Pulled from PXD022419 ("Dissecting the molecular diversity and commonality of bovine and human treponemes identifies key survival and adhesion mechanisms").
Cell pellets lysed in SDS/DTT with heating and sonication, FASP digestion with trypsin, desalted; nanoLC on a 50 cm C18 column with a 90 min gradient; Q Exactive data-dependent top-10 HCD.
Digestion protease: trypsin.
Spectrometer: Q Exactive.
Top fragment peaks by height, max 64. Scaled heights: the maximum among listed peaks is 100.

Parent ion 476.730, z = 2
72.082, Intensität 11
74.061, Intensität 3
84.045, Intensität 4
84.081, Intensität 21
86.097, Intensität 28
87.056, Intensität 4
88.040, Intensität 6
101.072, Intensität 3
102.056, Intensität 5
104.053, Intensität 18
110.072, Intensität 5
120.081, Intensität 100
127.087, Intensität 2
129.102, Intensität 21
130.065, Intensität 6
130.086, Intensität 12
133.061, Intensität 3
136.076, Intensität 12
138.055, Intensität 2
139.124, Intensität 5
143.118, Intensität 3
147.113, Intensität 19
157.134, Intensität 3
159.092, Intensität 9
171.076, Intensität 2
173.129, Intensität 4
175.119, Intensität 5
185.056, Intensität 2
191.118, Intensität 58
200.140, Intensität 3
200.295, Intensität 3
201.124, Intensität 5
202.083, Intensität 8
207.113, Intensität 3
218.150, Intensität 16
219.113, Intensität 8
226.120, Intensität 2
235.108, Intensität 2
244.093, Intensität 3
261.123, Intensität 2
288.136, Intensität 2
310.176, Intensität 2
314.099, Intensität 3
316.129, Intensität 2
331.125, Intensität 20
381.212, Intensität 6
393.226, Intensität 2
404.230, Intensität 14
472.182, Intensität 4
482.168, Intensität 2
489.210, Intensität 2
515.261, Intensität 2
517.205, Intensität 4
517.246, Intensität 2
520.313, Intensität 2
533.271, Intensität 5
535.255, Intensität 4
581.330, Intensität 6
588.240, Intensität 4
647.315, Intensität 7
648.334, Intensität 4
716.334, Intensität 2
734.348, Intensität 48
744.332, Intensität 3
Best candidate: AFSNEWAK, probability 0.99
Mods: none; Calculated monoisotopic mass: 951.4450 Da; Explained intensity: 70%; Cleavages seen: 6 of 7
Identified fragments: immonium F at 120.081 | a2 at 191.118 | y6 at 734.348 | y1-H2O at 129.102 | immonium K-NH3 at 84.081 | internal SNE at 331.125 | y1 at 147.113 | y2 at 218.150 | y3 at 404.230 | y1-NH3 at 130.086 | immonium W at 159.092 | b2 at 219.113 | internal SN at 202.083 | y5 at 647.315 | y2-NH3 at 201.124 | y4 at 533.271 | immonium E at 102.056 | internal SNEW at 517.205 | immonium E-H2O at 84.045 | immonium N at 87.056 | internal NE at 244.093 | y2-H2O at 200.140 | internal FS-CO at 207.113 | y4-H2O at 515.261 | b3-H2O at 288.136 | internal FS at 235.108 | y6-H2O at 716.334 | internal EW at 316.129